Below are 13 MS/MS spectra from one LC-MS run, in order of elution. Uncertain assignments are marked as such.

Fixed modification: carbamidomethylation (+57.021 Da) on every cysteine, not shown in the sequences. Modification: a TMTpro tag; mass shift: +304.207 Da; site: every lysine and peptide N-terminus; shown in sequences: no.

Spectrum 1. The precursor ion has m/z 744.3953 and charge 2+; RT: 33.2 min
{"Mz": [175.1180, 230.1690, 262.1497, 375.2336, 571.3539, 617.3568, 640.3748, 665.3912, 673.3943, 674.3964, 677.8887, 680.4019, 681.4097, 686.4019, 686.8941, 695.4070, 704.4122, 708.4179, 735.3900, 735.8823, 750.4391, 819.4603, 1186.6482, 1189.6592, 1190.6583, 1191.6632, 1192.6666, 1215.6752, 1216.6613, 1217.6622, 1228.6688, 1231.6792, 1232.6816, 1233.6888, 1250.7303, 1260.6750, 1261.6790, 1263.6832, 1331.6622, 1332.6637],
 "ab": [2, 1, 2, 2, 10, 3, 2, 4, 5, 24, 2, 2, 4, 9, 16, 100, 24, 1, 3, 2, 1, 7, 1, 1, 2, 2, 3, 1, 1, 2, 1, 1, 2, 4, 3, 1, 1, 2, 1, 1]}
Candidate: TTSRS[+79.9663]PVLSR (0.80)
Interpreted peaks: prec-H3PO4²⁺ 695.4070; y5 571.3539; b5-H3PO4 819.4603; prec-H2O²⁺ 735.3900; prec-NH3²⁺ 735.8823; y1 175.1180; y6-H3PO4 640.3748; y2 262.1497; y3 375.2336; b4 750.4391

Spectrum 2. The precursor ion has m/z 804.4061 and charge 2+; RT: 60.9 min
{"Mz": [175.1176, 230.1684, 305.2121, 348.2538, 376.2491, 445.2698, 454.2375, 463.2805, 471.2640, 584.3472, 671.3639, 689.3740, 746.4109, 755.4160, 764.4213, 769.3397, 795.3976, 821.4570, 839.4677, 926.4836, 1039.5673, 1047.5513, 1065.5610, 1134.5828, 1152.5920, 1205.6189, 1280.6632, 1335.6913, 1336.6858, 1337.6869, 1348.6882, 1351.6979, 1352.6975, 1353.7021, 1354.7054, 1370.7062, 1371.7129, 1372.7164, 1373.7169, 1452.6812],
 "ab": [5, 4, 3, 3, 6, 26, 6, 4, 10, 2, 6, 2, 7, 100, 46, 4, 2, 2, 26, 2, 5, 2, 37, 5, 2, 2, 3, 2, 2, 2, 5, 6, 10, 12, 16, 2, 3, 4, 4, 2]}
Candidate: AS[+79.9663]PEPSALPAQR (0.98)
Interpreted peaks: prec-H3PO4²⁺ 755.4160; y10 1065.5610; b2-H3PO4 445.2698; y8 839.4677; y4 471.2640; b4-H3PO4 671.3639; b1 376.2491; y4-NH3 454.2375; y11-H3PO4 1134.5828; y1 175.1176; b8-H3PO4 1039.5673; b4 769.3397; tag ion 305.2121; a1 348.2538; b7-H3PO4 926.4836; y5 584.3472; y10-H2O 1047.5513; prec-H2O²⁺ 795.3976; y8-H2O 821.4570

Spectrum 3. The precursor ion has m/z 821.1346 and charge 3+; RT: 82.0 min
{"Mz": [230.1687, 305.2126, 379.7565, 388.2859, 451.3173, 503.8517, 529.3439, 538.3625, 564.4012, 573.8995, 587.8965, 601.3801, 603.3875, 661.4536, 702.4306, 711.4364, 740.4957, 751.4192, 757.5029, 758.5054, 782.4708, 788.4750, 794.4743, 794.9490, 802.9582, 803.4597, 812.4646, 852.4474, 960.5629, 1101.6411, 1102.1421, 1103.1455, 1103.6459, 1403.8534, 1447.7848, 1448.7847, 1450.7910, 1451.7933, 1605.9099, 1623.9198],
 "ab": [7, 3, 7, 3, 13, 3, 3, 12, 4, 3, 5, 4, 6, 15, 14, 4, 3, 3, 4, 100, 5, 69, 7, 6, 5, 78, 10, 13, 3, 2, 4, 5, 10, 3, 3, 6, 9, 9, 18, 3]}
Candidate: RKLS[+79.9663]VGGDSDPPLK (0.98)
Interpreted peaks: y4 758.5054; b10-H3PO4²⁺ 803.4597; prec-H3PO4³⁺ 788.4750; b10-H3PO4 1605.9099; y3 661.4536; b8-H3PO4²⁺ 702.4306; b10²⁺ 852.4474; y1 451.3173; b4-H3PO4²⁺ 538.3625; y4²⁺ 379.7565; b5-H3PO4²⁺ 587.8965; y2 564.4012; y6 960.5629; tag ion 305.2126; b8²⁺ 751.4192; b3²⁺ 503.8517; y4-H2O 740.4957; b8-H3PO4 1403.8534

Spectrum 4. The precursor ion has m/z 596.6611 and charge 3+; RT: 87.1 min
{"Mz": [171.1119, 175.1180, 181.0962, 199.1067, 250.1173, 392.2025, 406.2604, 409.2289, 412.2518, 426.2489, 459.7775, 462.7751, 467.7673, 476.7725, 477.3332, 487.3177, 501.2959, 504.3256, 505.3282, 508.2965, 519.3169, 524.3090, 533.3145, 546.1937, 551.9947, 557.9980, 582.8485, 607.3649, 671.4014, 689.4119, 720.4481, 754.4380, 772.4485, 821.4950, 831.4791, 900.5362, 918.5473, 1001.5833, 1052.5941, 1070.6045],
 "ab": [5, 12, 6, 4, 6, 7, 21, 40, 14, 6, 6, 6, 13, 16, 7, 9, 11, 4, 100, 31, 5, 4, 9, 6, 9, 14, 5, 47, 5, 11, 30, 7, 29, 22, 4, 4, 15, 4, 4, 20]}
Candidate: TVPST[+79.9663]PTLVVPHR (0.99)
Interpreted peaks: b2 505.3282; y5 607.3649; y3 409.2289; y4 508.2965; y6 720.4481; b5-H3PO4 772.4485; y7 821.4950; b1 406.2604; y8 918.5473; y1 175.1180; y9-H3PO4²⁺ 501.2959; b4 689.4119; b2-H2O 487.3177; y3-NH3 392.2025; a2 477.3332; y8²⁺ 459.7775; internal PT-H2O 181.0962; b4-H2O 671.4014; internal PT-CO 171.1119; internal PT 199.1067; y9-H3PO4 1001.5833; y8-H2O 900.5362

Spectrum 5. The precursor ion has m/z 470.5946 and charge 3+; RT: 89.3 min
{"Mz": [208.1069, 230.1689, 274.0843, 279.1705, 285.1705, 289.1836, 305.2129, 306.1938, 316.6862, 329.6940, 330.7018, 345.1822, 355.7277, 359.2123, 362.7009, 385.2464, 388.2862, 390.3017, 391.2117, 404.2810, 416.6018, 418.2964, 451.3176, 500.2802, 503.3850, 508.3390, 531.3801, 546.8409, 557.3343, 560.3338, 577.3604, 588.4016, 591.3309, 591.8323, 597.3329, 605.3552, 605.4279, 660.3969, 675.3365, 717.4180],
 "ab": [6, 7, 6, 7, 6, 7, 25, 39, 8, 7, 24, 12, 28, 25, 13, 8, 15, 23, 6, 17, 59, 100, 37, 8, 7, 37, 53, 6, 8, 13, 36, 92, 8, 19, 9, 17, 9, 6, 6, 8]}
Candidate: LLGM[+15.9949]S[+79.9663]GK (0.99)
Interpreted peaks: b1 418.2964; b3 588.4016; b2 531.3801; y2 508.3390; y1 451.3176; y3-H3PO4 577.3604; tag ion 305.2129; a1 390.3017; y4-H3PO4²⁺ 362.7009; y3-H3PO4²⁺ 289.1836; a2 503.3850; y3 675.3365; y5-H3PO4²⁺ 391.2117

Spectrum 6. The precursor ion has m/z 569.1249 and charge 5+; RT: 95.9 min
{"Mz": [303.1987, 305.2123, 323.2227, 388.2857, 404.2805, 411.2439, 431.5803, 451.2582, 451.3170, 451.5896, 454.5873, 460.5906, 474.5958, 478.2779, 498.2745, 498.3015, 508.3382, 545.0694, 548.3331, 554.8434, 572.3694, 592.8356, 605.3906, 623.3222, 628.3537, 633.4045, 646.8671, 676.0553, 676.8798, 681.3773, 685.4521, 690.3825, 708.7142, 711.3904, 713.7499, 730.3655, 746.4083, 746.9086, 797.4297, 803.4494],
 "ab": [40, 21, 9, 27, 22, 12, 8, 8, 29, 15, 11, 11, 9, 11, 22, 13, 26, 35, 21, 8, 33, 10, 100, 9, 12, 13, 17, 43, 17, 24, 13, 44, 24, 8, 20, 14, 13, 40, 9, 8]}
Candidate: KEELS[+79.9663]DSVDKLPGK (0.70); or KEELSDS[+79.9663]VDKLPGK (0.25)
Interpreted peaks (best match): y3 605.3906; b7-H3PO4²⁺ 690.3825; y3²⁺ 303.1987; y1 451.3170; y2 508.3382; b10³⁺ 708.7142; tag ion 305.2123; internal DK 548.3331; b6-H3PO4²⁺ 646.8671; b7-H2O²⁺ 730.3655; b11³⁺ 746.4083; b3²⁺ 498.3015; y6²⁺ 633.4045; b9-H3PO4²⁺ 797.4297; b4²⁺ 554.8434

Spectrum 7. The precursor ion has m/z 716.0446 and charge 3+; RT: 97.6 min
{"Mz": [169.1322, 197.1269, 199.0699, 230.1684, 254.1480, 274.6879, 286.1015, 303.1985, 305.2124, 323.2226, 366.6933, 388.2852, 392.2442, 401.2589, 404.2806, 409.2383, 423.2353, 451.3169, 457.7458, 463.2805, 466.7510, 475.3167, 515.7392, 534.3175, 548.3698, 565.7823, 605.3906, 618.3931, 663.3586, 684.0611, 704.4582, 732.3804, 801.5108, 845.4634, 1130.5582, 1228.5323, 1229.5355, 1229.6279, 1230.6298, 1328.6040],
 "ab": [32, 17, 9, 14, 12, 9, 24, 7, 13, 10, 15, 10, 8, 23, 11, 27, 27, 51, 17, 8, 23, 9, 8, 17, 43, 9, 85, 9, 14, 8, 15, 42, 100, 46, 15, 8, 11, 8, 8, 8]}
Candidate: SAAES[+79.9663]ISESVPVGPK (0.99)
Interpreted peaks: y5 801.5108; y3 605.3906; y1 451.3169; b6-H3PO4 845.4634; y2 548.3698; b5-H3PO4 732.3804; internal VP-CO 169.1322; y5²⁺ 401.2589; b3 534.3175; internal VP 197.1269; y4 704.4582; b4 663.3586; tag ion 305.2124; internal PVG 254.1480; b9-H2O+i 1229.5355; y2²⁺ 274.6879; b9-H2O 1228.5323; b1 392.2442; b2 463.2805; y3²⁺ 303.1985

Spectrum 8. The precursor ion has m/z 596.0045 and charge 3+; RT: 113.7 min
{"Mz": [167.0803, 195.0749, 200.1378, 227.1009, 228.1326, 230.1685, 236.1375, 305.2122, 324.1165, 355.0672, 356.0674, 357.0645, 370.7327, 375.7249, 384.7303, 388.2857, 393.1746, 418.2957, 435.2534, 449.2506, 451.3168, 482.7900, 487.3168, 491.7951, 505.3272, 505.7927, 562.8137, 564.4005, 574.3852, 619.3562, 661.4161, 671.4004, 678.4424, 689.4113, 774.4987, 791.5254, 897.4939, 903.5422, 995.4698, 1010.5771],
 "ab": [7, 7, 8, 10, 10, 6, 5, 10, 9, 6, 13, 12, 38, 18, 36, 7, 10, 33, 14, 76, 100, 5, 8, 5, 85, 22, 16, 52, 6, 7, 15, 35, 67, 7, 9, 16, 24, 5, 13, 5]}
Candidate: ISPS[+79.9663]PELNLK (0.90)
Interpreted peaks: y1 451.3168; b2 505.3272; y3 678.4424; y2 564.4005; b4-H3PO4 671.4004; b1 418.2957; b6-H3PO4 897.4939; y4 791.5254; y3-NH3 661.4161; b6 995.4698; tag ion 305.2122; internal PE 227.1009; internal LN 228.1326; y4-NH3 774.4987; internal LN-CO 200.1378; b2-H2O 487.3168; a3 574.3852; y5-NH3 903.5422; b7-H3PO4 1010.5771

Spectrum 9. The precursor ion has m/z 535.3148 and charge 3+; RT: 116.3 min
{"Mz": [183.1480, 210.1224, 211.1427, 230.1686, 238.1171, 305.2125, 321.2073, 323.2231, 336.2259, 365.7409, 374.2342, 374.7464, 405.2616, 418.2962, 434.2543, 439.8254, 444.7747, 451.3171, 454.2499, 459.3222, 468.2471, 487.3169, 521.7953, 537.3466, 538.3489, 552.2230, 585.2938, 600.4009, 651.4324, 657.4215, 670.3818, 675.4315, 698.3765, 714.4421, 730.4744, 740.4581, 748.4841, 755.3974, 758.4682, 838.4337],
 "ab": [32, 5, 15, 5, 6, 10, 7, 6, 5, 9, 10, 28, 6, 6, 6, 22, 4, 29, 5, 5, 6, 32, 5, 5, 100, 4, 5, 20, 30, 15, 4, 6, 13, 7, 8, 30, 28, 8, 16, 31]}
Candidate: S[+79.9663]ILGTPLSK (0.99)
Interpreted peaks: y2 538.3489; internal PL-CO 183.1480; b2-H3PO4 487.3169; b5-H2O 838.4337; y3 651.4324; y1 451.3171; y4 748.4841; y4²⁺ 374.7464; b3-H3PO4 600.4009; b5-H3PO4 758.4682; internal PL 211.1427; b4-H3PO4 657.4215; b3 698.3765; tag ion 305.2125; y4-H2O²⁺ 365.7409; y4-H2O 730.4744; b4 755.3974; b2 585.2938; a3 670.3818; y6-H2O²⁺ 444.7747

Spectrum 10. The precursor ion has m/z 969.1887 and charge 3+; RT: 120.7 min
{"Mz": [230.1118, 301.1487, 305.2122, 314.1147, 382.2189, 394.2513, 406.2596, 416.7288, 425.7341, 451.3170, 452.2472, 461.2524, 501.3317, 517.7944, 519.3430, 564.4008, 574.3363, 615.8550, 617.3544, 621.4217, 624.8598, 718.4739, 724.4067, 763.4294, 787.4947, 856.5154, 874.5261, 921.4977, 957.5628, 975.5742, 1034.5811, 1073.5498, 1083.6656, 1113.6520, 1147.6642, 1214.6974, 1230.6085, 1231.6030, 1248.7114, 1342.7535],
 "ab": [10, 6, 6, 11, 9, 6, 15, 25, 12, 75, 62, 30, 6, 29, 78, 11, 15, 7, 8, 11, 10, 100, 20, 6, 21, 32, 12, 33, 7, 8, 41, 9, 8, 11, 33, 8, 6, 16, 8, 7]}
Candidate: TIPM[+15.9949]SAIITQAGATGVTSS[+79.9663]PGIK (0.98)
Interpreted peaks: y4 718.4739; b2 519.3430; y1 451.3170; b7 1034.5811; b6 921.4977; b8 1147.6642; y5-H3PO4 787.4947; b1 406.2596; y6-H3PO4 874.5261; y3 621.4217; y2 564.4008; internal TQ 230.1118; y7 1073.5498; b9 1248.7114; b8-CH4SO 1083.6656; y7-H3PO4 975.5742; b4 763.4294; b2-H2O 501.3317; tag ion 305.2122; internal TQA 301.1487; y5-H3PO4²⁺ 394.2513

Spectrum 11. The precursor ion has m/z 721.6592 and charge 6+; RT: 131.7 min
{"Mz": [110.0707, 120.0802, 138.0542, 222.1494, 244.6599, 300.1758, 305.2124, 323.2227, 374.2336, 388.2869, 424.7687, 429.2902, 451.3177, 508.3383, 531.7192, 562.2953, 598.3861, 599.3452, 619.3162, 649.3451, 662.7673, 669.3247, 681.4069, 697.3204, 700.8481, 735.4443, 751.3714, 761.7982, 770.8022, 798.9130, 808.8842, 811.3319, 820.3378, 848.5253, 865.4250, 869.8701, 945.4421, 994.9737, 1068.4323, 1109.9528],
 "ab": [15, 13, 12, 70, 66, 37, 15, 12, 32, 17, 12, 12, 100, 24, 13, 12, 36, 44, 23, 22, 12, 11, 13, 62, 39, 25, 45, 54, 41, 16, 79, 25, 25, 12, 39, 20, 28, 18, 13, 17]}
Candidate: S[+79.9663]PQPPVEEEDEHFDDTVVCLDTYNCDLHFK via the M+1 peak (0.90)
Interpreted peaks: y1 451.3177; y10²⁺ 808.8842; b3 697.3204; y9²⁺ 751.3714; b3-H3PO4 599.3452; y11²⁺ 865.4250; y8²⁺ 700.8481; y2 598.3861; y12²⁺ 945.4421; y3 735.4443; y7²⁺ 619.3162; y13²⁺ 994.9737; b16-H2O²⁺ 1109.9528; immonium H 110.0707; tag ion 305.2124; immonium F 120.0802; b15²⁺ 1068.4323; y6²⁺ 562.2953; y4 848.5253; y4²⁺ 424.7687; a3 669.3247

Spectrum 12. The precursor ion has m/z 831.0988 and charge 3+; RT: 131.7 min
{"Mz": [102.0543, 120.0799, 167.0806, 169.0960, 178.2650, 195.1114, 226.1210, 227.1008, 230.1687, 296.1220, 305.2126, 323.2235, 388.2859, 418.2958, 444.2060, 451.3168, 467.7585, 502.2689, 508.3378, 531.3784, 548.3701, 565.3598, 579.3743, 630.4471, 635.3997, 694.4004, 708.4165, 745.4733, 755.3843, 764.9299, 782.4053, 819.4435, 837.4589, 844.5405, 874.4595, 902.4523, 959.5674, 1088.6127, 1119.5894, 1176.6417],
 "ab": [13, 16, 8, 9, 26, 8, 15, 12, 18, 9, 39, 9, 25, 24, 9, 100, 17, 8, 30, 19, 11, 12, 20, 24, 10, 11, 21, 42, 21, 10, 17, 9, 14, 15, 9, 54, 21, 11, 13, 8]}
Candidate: LLVDVDESTLS[+79.9663]PEEQK via the M+1 peak (0.90)
Interpreted peaks: y1 451.3168; b4 745.4733; tag ion 305.2126; b3 630.4471; b1 418.2958; b6 959.5674; y3 708.4165; y2 579.3743; b2 531.3784; y5²⁺ 467.7585; b5 844.5405; y4 837.4589; immonium E 102.0543; internal PE 227.1008; b7 1088.6127; y4-H2O 819.4435; y6-H3PO4²⁺ 502.2689

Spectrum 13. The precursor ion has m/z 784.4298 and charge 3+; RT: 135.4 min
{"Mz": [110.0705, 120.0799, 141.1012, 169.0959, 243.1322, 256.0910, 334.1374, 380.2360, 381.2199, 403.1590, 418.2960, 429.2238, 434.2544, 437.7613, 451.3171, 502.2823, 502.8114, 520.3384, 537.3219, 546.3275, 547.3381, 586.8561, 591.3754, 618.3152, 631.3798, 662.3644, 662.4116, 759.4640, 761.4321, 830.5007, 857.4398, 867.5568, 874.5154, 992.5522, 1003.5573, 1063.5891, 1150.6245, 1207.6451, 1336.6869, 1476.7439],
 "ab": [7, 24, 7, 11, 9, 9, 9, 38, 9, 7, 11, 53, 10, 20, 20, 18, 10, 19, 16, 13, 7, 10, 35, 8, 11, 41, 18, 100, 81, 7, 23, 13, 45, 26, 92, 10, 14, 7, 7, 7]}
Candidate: LPS[+79.9663]LGLHSVAPSIDEK (0.75)
Interpreted peaks: y6 992.5522; y1 451.3171; b6-H3PO4 867.5568; b8-H3PO4²⁺ 546.3275; b10-H3PO4²⁺ 631.3798; b1 418.2960; y7 1063.5891; b7-H3PO4²⁺ 502.8114; immonium H 110.0705

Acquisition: Phosphoproteomics runs (pSer/pThr/pTyr) of TMT-labelled multiplexed samples, acquired in several TMT batches, each fractionated before LC-MS. Conditions of this sample: fraction: 6. The protein sample was treated with trypsin for digestion. Fragmentation was carried out by HCD.